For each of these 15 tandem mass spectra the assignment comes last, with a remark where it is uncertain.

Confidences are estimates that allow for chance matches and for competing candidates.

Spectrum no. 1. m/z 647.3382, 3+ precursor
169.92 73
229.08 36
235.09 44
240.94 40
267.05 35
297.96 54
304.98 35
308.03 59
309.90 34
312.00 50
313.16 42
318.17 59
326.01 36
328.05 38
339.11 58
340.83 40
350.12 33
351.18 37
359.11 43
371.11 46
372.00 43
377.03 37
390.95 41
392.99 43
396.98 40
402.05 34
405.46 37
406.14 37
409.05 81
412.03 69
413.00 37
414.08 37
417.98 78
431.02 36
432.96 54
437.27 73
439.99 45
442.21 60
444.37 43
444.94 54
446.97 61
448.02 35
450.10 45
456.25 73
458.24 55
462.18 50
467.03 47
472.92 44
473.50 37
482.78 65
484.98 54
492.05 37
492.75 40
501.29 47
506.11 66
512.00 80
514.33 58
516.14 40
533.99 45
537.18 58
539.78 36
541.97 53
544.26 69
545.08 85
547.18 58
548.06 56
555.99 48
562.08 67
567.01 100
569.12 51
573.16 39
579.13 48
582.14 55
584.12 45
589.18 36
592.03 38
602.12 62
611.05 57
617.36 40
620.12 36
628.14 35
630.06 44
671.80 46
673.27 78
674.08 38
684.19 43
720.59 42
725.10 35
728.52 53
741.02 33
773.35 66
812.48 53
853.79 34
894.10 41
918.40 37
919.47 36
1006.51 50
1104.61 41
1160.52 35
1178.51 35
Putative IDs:
- EGSVSIFVDSFVQDLGIK	probable, 90%
PTMs: none; Elemental formula: C88H138N20O29; Calculated monoisotopic mass: 1938.9939 Da; Intensity explained: 7%
Assignments: 673.27 (y6); 611.05 (y11^2); 812.48 (b15^2); 1006.51 (y9); 573.16 (b6); 674.08 (y6 13C); 741.02 (y13^2)

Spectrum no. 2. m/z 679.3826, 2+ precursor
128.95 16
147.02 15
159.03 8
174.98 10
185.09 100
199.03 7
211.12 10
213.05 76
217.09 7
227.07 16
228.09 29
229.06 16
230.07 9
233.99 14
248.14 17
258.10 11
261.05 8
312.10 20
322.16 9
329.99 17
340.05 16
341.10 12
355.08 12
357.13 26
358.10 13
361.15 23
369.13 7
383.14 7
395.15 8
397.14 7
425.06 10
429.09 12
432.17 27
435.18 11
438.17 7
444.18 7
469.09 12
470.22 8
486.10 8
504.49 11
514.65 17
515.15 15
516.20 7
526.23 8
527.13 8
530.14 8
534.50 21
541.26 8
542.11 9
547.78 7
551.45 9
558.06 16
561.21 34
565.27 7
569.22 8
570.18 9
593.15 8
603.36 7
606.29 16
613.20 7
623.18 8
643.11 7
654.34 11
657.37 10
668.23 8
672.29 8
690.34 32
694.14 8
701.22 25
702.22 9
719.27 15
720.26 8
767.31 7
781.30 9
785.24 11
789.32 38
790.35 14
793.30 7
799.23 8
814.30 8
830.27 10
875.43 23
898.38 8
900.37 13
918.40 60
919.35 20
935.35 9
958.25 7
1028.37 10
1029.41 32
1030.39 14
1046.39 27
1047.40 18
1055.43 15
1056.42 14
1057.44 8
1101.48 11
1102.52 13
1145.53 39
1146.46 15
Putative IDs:
- VIVQEVEEALTK	confident, 99%
PTMs: none; Elemental formula: C60H104N14O21; Calculated monoisotopic mass: 1356.7500 Da; Intensity explained: 45%
Assignments: 185.09 (a2); 213.05 (b2); 918.40 (y8); 1145.53 (y10); 789.32 (y7); 561.21 (y5); 690.34 (y6); 1029.41 (y9-NH3); 1046.39 (y9); 432.17 (y4); 361.15 (y3); 312.10 (b3); 919.35 (y8 13C); 1047.40 (y9 13C); 248.14 (y2); 1146.46 (y10 13C); 147.02 (y1); 790.35 (y7 13C); 1030.39 (y9-NH3 13C); 900.37 (y8-H2O); 569.22 (b5); 668.23 (b6); 395.15 (y7^2); 672.29 (y6-H2O); 898.38 (a8); 541.26 (a5)

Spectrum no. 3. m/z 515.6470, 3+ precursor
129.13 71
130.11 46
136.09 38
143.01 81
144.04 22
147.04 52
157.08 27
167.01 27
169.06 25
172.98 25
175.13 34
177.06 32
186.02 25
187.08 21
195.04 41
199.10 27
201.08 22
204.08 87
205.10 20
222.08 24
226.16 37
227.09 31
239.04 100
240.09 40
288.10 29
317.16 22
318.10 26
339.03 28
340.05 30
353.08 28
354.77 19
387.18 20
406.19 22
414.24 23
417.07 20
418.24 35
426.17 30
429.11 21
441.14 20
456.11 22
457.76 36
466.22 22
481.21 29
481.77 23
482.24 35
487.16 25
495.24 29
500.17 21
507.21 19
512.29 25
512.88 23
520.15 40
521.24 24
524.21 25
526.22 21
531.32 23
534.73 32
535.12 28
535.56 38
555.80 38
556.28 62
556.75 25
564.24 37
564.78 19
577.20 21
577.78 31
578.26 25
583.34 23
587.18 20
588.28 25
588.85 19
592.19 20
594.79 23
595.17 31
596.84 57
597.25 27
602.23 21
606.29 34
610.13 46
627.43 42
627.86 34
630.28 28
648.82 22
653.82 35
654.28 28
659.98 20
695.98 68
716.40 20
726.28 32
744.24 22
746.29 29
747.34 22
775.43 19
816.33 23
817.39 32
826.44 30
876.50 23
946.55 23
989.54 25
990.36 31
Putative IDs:
- THNPLRPVVLTIGK	confident, 99%
PTMs: none; Elemental formula: C70H121N21O18; Calculated monoisotopic mass: 1543.9198 Da; Intensity explained: 23%
Assignments: 239.04 (b2); 204.08 (y2); 129.13 (y1-H2O); 596.84 (y11^2); 147.04 (y1); 564.24 (b10^2); 482.24 (y13^3); 418.24 (y4); 653.82 (y12^2); 177.06 (b3^2); 826.44 (y8); 353.08 (b3); 630.28 (y6); 816.33 (b7); 531.32 (y5); 317.16 (y3)

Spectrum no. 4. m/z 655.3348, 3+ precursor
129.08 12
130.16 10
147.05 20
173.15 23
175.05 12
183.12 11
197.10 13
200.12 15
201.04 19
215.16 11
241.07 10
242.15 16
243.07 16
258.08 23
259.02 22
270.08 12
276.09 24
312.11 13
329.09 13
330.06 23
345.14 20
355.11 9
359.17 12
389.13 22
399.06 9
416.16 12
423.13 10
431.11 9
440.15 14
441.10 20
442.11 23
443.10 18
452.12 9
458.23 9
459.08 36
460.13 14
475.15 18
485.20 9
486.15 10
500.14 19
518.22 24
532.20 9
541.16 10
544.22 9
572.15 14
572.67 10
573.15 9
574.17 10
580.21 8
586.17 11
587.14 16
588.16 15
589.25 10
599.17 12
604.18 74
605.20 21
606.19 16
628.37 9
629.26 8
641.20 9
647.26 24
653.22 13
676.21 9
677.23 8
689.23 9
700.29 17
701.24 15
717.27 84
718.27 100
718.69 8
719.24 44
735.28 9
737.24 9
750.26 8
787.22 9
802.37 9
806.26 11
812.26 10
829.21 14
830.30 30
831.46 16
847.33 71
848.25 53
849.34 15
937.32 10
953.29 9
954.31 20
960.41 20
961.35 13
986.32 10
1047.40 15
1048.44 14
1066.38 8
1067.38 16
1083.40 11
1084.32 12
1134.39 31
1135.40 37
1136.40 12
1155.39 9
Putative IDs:
- M[Oxidation]KAQEIISSIEAEEIEK	confident, 99%
PTMs: oxidation on M1; Elemental formula: C83H142N20O32S; Calculated monoisotopic mass: 1962.9820 Da; Intensity explained: 43%
Assignments: 718.27 (y6); 717.27 (b6); 604.18 (b5); 847.33 (y7); 459.08 (b8^2); 1134.39 (y10); 830.30 (b7 or y7-NH3); 647.26 (y5); 276.09 (y2 or b2); 518.22 (y4); 258.08 (b2-H2O or y2-H2O); 330.06 (b3-NH3); 389.13 (y3); 605.20 (b5 13C); 960.41 (y8); 147.05 (y1); 475.15 (b4); 700.29 (b6-NH3 or y6-H2O); 587.14 (b5-NH3); 1047.40 (y9); 329.09 (b3-H2O); 961.35 (y8 13C); 359.17 (b6^2); 129.08 (y1-H2O); 586.17 (b5-H2O)

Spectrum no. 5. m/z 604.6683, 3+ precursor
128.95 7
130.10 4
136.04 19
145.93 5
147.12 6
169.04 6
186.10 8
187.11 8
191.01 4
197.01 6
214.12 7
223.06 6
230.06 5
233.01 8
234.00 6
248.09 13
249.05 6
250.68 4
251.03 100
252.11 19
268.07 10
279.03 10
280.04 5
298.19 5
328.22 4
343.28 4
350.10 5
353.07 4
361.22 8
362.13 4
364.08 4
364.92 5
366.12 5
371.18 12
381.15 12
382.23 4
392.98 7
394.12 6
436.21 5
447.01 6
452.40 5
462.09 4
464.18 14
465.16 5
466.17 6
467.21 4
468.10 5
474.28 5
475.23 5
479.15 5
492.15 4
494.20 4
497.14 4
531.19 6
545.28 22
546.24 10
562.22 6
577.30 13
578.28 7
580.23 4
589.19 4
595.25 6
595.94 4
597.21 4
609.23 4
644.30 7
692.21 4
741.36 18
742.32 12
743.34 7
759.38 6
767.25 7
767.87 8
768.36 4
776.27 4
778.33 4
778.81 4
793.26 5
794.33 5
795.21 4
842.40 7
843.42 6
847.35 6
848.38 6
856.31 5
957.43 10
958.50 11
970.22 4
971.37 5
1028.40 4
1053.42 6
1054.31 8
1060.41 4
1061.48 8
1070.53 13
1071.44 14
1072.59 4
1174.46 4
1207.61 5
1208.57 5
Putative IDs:
- DYNVLHLDTPVALLTK	confident, 99%
PTMs: none; Elemental formula: C83H134N20O25; Calculated monoisotopic mass: 1810.9829 Da; Intensity explained: 44%
Assignments: 251.03 (a2); 545.28 (y5); 136.04 (imm(Y)); 741.36 (y7); 1071.44 (b9); 464.18 (a4); 577.30 (a5); 1070.53 (y10); 248.09 (y2); 371.18 (y7^2); 279.03 (b2); 957.43 (y9); 546.24 (y5 13C); 361.22 (y3); 767.87 (y14^2); 392.98 (b3); 644.30 (y6); 842.40 (y8); 147.12 (y1); 474.28 (y4); 1207.61 (y11); 1208.57 (y11 13C); 230.06 (y2-H2O); 1072.59 (b9 13C); 492.15 (b4)

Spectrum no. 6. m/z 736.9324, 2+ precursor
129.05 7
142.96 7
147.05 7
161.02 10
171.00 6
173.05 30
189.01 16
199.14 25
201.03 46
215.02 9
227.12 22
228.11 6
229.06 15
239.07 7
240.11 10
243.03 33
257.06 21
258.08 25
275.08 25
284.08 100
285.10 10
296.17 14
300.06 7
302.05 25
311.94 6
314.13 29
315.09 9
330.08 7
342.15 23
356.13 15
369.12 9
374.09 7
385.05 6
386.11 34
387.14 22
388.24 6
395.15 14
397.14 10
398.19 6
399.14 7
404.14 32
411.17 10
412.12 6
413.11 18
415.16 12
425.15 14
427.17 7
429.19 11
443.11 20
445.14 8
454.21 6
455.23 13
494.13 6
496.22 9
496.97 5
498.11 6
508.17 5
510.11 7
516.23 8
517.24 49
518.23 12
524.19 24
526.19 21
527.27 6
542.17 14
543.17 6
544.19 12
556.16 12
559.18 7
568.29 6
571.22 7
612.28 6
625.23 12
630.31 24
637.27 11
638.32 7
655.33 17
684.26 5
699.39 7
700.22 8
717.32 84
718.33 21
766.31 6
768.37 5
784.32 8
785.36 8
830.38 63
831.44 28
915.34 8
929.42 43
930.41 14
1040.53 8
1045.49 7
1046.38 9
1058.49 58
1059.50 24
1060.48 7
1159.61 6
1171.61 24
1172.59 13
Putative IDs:
- TSLLEVISLLEQK	confident, 99%
PTMs: none; Elemental formula: C66H117N15O22; Calculated monoisotopic mass: 1471.8498 Da; Intensity explained: 54%
Assignments: 284.08 (b3-H2O); 717.32 (y6); 830.38 (y7); 1058.49 (y9); 517.24 (y4); 929.42 (y8); 386.11 (y3-H2O); 404.14 (y3); 831.44 (y7 13C); 302.05 (b3); 275.08 (y2); 258.08 (y2-NH3); 630.31 (y5); 1171.61 (y10); 1059.50 (y9 13C); 526.19 (b5-H2O); 718.33 (y6 13C); 257.06 (y2-H2O); 189.01 (b2); 930.41 (y8 13C); 1172.59 (y10 13C); 625.23 (b6-H2O); 415.16 (b4); 518.23 (y4 13C); 544.19 (b5); 161.02 (a2); 397.14 (b4-H2O); 1040.53 (y9-H2O); 516.23 (a5); 699.39 (y6-H2O); 147.05 (y1); 129.05 (y1-H2O); 612.28 (y5-H2O); 171.00 (b2-H2O); 527.27 (b5-H2O 13C)

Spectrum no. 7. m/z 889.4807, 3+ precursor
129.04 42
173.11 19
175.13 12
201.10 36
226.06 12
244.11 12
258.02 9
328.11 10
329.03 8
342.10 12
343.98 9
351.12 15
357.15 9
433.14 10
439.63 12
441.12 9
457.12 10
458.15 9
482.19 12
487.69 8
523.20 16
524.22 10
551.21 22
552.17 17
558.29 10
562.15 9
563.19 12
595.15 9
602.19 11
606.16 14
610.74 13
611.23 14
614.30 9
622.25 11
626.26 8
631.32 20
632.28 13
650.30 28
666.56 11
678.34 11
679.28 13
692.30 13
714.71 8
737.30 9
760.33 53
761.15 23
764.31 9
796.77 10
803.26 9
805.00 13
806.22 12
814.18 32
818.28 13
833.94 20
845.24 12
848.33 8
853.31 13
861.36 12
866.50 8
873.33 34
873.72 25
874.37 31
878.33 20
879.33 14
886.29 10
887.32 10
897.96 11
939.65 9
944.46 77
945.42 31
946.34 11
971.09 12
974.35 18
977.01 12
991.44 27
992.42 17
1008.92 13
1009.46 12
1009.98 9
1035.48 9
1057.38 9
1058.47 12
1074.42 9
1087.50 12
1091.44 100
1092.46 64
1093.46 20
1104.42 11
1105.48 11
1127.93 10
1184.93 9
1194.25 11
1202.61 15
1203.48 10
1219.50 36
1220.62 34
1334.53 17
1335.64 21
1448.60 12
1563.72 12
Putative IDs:
- SLVNHVNNLLDLDKFALENTQLR	confident, 99%
PTMs: none; Elemental formula: C117H192N34O37; Calculated monoisotopic mass: 2665.4188 Da; Intensity explained: 45%
Assignments: 1091.44 (y9); 944.46 (y8); 1092.46 (y9 13C); 760.33 (y6); 201.10 (b2); 1219.50 (b11 or y10); 873.33 (y7); 945.42 (y8 13C); 650.30 (b6); 991.44 (b9); 761.15 (y6 13C); 551.21 (b5); 631.32 (y5); 878.33 (b8); 173.11 (a2); 992.42 (b9 13C); 523.20 (a5); 1202.61 (y10-NH3); 879.33 (b8 13C); 610.74 (b11^2 or y10^2); 1008.92 (y17^2); 861.36 (b8-NH3); 175.13 (y1); 1058.47 (y18^2); 1087.50 (b10-NH3); 622.25 (a6); 1203.48 (y10-NH3 13C); 764.31 (b7)

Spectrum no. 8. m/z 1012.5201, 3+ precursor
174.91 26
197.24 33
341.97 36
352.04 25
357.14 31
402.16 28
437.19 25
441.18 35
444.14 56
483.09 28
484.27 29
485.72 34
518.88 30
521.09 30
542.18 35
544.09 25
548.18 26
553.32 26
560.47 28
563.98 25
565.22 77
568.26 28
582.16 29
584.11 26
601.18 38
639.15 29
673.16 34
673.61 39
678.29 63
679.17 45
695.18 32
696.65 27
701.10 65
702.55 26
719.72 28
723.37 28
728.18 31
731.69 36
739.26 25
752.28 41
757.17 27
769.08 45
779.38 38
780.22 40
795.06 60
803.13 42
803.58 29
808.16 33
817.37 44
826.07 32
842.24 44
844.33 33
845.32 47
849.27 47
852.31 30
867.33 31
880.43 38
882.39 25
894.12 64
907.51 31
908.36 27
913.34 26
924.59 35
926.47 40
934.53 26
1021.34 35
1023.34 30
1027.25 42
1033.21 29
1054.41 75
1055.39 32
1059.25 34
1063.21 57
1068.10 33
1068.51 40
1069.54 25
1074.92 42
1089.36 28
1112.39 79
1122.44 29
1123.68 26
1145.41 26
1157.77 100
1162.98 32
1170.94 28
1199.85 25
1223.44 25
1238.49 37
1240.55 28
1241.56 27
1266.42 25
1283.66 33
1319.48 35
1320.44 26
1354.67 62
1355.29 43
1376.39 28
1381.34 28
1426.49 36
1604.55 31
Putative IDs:
- VNLNLNTTPLTSLDNANQGEFTIYLNR	confident, 99%
PTMs: none; Elemental formula: C132H211N37O45; Calculated monoisotopic mass: 3034.5360 Da; Intensity explained: 17%
Assignments: 1112.39 (y9); 565.22 (y4); 678.29 (y5); 1354.67 (y11); 1355.29 (y24^2); 926.47 (y7); 779.38 (y6); 441.18 (b4); 484.27 (b9^2); 1240.55 (y10); 402.16 (y3); 548.18 (y4-NH3); 174.91 (y1); 1223.44 (y10-NH3)

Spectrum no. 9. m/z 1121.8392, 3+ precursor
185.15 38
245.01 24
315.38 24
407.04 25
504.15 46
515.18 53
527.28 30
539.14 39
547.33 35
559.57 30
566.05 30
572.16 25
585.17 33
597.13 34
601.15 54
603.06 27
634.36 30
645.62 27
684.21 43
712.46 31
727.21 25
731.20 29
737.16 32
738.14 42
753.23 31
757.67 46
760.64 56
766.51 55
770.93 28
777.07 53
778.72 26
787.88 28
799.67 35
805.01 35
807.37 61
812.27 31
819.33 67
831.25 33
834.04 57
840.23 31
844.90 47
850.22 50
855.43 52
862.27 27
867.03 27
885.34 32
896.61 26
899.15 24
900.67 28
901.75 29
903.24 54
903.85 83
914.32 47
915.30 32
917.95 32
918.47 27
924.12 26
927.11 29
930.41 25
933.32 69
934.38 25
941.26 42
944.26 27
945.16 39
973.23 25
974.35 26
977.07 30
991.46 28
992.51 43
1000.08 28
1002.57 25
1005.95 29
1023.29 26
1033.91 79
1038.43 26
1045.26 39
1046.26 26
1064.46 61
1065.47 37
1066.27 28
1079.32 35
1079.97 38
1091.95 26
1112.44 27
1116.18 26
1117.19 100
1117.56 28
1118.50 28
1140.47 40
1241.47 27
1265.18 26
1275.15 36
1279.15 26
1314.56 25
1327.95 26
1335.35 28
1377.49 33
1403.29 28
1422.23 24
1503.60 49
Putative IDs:
- GNDEIEGNFGEDVLEGNAGDDVIAGGSEDDLIK	probable, 90%
PTMs: none; Elemental formula: C139H215N37O60; Calculated monoisotopic mass: 3362.4910 Da; Intensity explained: 9%
Assignments: 933.32 (y9); 819.33 (y7); 1503.60 (y15); 844.90 (y17^2); 787.88 (y16^2); 1117.56 (y11); 934.38 (y9 13C); 1314.56 (y13-NH3)

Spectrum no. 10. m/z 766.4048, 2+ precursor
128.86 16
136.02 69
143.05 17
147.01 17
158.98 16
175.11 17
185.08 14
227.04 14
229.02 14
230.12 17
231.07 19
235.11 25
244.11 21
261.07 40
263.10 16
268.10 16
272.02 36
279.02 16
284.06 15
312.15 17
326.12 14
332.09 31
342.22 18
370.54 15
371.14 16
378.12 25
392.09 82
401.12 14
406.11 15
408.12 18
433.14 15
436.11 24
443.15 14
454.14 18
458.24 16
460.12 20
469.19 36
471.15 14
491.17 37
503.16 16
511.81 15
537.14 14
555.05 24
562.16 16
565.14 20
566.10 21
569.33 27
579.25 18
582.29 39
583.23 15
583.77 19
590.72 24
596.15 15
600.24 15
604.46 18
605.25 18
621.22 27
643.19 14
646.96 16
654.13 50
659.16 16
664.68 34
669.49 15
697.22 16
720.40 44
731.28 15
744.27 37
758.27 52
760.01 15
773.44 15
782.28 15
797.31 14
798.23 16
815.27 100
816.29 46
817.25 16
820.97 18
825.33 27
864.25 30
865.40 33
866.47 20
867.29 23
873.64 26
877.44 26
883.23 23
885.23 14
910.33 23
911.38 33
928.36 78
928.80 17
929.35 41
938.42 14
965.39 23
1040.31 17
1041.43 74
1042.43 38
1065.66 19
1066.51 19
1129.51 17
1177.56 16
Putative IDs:
- LDYVILGHFNANR	confident, 99%
PTMs: none; Elemental formula: C70H106N20O19; Calculated monoisotopic mass: 1530.7943 Da; Intensity explained: 30%
Assignments: 815.27 (y7); 392.09 (b3); 928.36 (y8); 1041.43 (y9); 136.02 (imm(Y)); 758.27 (y6); 816.29 (y7 13C); 1042.43 (y9 13C); 491.17 (b4); 272.02 (y2-NH3); 911.38 (b8); 621.22 (y5); 408.12 (y7^2); 175.11 (y1); 798.23 (y7-NH3); 229.02 (b2)

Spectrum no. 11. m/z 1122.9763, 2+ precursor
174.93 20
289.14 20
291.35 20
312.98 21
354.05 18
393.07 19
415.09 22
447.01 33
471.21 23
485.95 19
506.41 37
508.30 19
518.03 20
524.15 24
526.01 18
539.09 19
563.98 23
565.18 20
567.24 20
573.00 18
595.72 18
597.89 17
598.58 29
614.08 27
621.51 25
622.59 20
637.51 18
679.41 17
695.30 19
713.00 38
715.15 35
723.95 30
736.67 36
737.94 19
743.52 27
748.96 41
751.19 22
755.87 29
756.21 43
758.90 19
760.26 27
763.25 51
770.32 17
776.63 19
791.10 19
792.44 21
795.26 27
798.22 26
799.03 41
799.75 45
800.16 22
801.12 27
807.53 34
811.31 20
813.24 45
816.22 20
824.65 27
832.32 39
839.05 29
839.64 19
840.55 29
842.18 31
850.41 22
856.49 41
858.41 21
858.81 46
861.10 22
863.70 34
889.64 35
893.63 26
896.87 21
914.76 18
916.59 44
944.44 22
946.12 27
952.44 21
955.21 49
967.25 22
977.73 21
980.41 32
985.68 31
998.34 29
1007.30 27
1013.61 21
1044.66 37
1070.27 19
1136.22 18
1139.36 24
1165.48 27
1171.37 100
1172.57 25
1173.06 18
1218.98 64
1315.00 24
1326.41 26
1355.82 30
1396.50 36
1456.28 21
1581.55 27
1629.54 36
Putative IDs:
- GPNSC[Carbamidomethyl]TMTAC[Carbamidomethyl]ASGSNAIGDAFR	probable, 90%
PTMs: carbamidomethylation on C5 and carbamidomethylation on C10; Elemental formula: C88H141N29O34S3; Calculated monoisotopic mass: 2243.9358 Da; Intensity explained: 7%
Assignments: 832.32 (b8-NH3); 1396.50 (y14); 1007.30 (y10); 1165.48 (y12); 174.93 (y1); 393.07 (y3); 508.30 (y4)

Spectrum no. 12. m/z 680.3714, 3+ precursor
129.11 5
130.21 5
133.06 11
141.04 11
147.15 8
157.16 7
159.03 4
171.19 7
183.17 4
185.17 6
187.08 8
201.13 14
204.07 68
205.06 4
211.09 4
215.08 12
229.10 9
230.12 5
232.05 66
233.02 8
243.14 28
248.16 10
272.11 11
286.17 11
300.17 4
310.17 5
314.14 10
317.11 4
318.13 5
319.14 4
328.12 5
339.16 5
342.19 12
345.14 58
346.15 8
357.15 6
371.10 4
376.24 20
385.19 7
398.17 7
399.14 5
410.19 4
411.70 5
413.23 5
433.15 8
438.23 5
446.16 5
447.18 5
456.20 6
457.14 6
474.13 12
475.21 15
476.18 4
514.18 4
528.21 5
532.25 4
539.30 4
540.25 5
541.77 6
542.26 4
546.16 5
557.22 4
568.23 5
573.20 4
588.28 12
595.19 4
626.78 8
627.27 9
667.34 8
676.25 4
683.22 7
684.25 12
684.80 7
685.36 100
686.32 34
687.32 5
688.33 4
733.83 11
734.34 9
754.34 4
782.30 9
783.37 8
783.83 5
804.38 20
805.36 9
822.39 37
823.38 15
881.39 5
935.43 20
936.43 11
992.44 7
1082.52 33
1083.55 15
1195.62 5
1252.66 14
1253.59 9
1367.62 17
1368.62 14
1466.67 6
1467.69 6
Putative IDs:
- C[Carbamidomethyl]ALEVVDGLFLHPLVGATK	confident, 99%
PTMs: carbamidomethylation on C1; Elemental formula: C93H151N23O26S; Calculated monoisotopic mass: 2038.0921 Da; Intensity explained: 63%
Assignments: 685.36 (y7); 204.07 (a2); 232.05 (b2); 345.14 (b3); 822.39 (y8); 686.32 (y7 13C); 1082.52 (y10); 935.43 (y9); 376.24 (y4); 804.38 (y8-H2O); 1367.62 (y13); 823.38 (y8 13C); 1083.55 (y10 13C); 475.21 (y5); 1368.62 (y13 13C); 1252.66 (y12); 588.28 (y6); 684.25 (y13^2); 474.13 (b4); 936.43 (y9 13C); 733.83 (y14^2); 133.06 (a1); 248.16 (y2); 1253.59 (y12 13C); 626.78 (y12^2); 147.15 (y1); 667.34 (y7-H2O); 1467.69 (y14 13C); 1466.67 (y14); 541.77 (y10^2); 411.70 (y8^2); 446.16 (a4); 1195.62 (y11); 129.11 (y1-H2O); 573.20 (b5); 476.18 (y5 13C); 317.11 (a3)

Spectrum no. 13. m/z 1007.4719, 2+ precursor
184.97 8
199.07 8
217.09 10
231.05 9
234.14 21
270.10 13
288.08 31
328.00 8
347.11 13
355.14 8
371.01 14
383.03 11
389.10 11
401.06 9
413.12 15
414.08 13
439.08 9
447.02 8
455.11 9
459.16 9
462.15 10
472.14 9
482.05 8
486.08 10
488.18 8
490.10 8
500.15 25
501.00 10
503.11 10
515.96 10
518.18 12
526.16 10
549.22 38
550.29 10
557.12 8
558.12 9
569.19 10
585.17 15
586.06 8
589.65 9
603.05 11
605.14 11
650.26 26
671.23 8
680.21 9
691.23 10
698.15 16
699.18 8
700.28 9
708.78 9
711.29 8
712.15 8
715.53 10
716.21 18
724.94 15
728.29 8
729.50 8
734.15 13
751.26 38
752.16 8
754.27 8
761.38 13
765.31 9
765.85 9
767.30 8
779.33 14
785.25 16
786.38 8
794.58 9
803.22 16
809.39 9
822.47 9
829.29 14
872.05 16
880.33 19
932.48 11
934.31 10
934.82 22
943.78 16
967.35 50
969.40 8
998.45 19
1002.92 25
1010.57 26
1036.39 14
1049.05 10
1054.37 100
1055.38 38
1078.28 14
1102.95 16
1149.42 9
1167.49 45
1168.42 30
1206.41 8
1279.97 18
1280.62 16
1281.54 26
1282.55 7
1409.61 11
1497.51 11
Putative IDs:
- TGETESELLSSETTSDLSK	confident, 99%
PTMs: none; Elemental formula: C81H136N20O39; Calculated monoisotopic mass: 2012.9274 Da; Intensity explained: 48%
Assignments: 1054.37 (y10); 967.35 (y9); 1167.49 (y11); 1055.38 (y10 13C); 549.22 (y5); 751.26 (y7); 288.08 (b3); 1168.42 (y11 13C); 650.26 (y6); 500.15 (b5-H2O); 234.14 (y2); 880.33 (y8); 998.45 (precursor-H2O^2); 716.21 (b7-H2O); 1280.62 (y12); 1036.39 (y10-H2O); 829.29 (b8-H2O); 371.01 (b4-H2O); 347.11 (y3); 734.15 (b7); 270.10 (b3-H2O); 518.18 (b5); 389.10 (b4); 1409.61 (y13); 605.14 (b6); 217.09 (y2-NH3); 550.29 (y5 13C); 501.00 (b5-H2O 13C); 462.15 (y4); 490.10 (a5); 752.16 (y7 13C)

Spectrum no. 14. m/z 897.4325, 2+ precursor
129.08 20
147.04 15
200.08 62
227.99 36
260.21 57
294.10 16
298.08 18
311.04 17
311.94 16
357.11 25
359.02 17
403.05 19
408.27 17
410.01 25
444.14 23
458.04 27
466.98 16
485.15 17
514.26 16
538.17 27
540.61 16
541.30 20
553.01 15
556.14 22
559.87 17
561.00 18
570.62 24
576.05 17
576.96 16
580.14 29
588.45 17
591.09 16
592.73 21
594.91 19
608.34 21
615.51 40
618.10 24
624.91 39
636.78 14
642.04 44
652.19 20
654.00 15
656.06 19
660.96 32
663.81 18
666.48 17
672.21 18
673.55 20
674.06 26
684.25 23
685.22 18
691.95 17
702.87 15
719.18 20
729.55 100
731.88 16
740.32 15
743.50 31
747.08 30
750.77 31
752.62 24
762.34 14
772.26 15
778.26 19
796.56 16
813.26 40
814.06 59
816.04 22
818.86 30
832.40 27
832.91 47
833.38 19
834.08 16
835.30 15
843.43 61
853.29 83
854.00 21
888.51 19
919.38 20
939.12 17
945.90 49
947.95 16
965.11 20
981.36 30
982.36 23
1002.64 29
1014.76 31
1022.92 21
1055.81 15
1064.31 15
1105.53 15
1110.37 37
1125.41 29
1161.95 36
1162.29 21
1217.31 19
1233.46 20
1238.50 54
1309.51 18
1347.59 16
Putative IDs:
- NLEQAKEEAENYDLK	confident, 99%
PTMs: none; Elemental formula: C76H120N20O30; Calculated monoisotopic mass: 1792.8479 Da; Intensity explained: 22%
Assignments: 200.08 (a2); 260.21 (y2); 1238.50 (y10); 813.26 (b7); 1110.37 (y9); 227.99 (b2); 981.36 (y8); 1125.41 (b10-NH3); 538.17 (y4 or b5-H2O); 357.11 (b3); 684.25 (b6); 982.36 (y8 13C); 556.14 (b5); 652.19 (y5); 888.51 (precursor-H2O^2); 1309.51 (y11); 485.15 (b4); 147.04 (y1)

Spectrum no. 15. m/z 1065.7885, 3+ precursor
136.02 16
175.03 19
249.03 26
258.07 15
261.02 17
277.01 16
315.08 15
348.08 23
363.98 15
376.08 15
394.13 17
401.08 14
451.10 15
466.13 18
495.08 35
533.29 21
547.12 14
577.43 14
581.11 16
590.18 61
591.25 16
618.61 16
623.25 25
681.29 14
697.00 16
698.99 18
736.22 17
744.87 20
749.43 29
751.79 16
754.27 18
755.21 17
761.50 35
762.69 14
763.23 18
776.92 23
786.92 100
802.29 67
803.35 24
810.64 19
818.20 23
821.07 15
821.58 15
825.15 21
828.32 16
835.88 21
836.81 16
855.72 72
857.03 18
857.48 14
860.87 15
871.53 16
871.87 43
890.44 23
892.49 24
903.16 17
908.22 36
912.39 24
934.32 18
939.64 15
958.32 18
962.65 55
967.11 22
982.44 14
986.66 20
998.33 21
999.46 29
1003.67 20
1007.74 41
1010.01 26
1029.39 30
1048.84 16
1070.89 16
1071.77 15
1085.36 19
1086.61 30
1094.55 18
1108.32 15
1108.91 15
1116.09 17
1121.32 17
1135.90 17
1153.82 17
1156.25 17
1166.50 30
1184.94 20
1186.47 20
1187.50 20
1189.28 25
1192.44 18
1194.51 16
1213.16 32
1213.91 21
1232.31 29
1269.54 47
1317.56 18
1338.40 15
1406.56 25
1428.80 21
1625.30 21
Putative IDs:
- IYAEMVGYGM[Oxidation]TC[Carbamidomethyl]DAYHMTSPVPDGEGATR	possible, 50%
- IYAEM[Oxidation]VGYGMTC[Carbamidomethyl]DAYHMTSPVPDGEGATR	possible, 40%
Positional isomers that this scan does not fully resolve.
Assignments, assuming the first: 802.29 (y8); 590.18 (y6); 1232.31 (b11); 249.03 (a2); 803.35 (y8 13C); 348.08 (b3); 998.33 (y10); 533.29 (y5); 1186.47 (y12); 175.03 (y1); 1085.36 (y11); 1317.56 (y13); 591.25 (y6 13C); 136.02 (imm(Y)); 871.53 (b15^2); 277.01 (b2); 982.44 (y18^2)

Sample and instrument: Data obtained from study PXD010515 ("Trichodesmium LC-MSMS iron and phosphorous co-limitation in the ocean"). The sample under study is from Trichodesmium erythraeum IMS101. Sample conditions: strain: IMS101. Peptides were produced with trypsin as the protease. The mass spectrometer used for acquisition was Orbitrap Fusion. Fragment masses are of low resolution, good to about 0.5 m/z.